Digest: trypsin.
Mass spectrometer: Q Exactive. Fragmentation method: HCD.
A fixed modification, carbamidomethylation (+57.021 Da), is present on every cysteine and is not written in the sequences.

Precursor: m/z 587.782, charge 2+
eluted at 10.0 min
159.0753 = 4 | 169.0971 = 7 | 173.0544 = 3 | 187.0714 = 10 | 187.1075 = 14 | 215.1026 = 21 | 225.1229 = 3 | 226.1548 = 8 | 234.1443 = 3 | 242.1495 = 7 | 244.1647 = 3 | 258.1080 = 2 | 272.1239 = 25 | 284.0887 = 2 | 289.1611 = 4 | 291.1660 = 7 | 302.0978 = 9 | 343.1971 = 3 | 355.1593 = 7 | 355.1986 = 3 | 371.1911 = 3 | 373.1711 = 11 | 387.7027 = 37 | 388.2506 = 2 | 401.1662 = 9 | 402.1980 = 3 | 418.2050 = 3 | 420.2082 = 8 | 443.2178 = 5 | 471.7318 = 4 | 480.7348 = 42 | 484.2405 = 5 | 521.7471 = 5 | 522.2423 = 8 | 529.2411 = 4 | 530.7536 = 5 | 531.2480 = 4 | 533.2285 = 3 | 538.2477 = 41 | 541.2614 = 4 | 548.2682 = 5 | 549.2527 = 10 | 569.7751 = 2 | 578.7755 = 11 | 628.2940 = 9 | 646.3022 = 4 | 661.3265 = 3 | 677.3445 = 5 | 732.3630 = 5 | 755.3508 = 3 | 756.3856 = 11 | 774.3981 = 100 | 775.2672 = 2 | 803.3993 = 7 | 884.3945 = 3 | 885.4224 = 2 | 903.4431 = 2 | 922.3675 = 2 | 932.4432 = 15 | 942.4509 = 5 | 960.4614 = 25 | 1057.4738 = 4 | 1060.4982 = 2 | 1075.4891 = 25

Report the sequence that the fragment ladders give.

From precursor m/z 587.782 and charge 2+, the neutral mass comes to 1173.549 Da.

y ladder as read from the C-terminus, with water plus a proton (19.018) as the base:
y2 234.1443: +215.1265 = a gap that fits K + S (order open)
y3 291.1660: +57.0217 = G
y4 420.2082: +129.0422 = E
y5 549.2527: +129.0445 = E
y6 677.3445: +128.0918 = K
y7 774.3981: +97.0536 = P
y8 903.4431: +129.0450 = E
y9 960.4614: +57.0183 = G
y10 1075.4891: +115.0277 = D
Spacing between the final y ion and MH+: 99.07 = V

The b ladder begins at 1.007 (a proton) and is read from the N-terminus:
b2 215.1026: +214.0953 = a gap that fits D + V (order open)
b3 272.1239: +57.0213 = G
b4 401.1662: +129.0423 = E
b 755.3508: +354.1846 = an unread stretch
b 884.3945: +129.0437 = E
The last b ion falls 272.15 short of MH+ minus water, which corresponds to an unread stretch

Reading, N- to C-terminus: VDGEPKEEG[215.1265 Da] (unresolved stretches are given as masses).

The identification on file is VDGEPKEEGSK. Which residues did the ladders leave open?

215.1265: SK, 215.127 by calculation
The peptide's calculated mass is 1173.551 Da.

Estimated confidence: 0.99
Peak annotations: 159.0753: internal GE-CO, 173.0544: internal DG, 187.0714: internal GE, 187.1075: a2+, 215.1026: b2+, 226.1548: internal PK, 234.1443: y2+, 272.1239: b3+, 284.0887: internal DGE-H2O, 291.1660: y3+, 302.0978: internal DGE, 355.1986: internal EPK, 373.1711: a4+, 387.7027: y7++, 401.1662: b4+, 402.1980: y4-H2O+, 420.2082: y4+, 443.2178: y8-H2O++, 471.7318: y9-H2O++, 480.7348: y9++, 484.2405: internal EPKE, 529.2411: y10-H2O++, 538.2477: y10++, 541.2614: internal PKEEG, 549.2527: y5+, 578.7755: precursor-H2O++, 628.2940: internal PKEEGS, 677.3445: y6+, 755.3508: b7+, 756.3856: y7-H2O+, 774.3981: y7+, 884.3945: b8+, 885.4224: y8-H2O+, 903.4431: y8+, 942.4509: y9-H2O+, 960.4614: y9+, 1057.4738: y10-H2O+, 1075.4891: y10+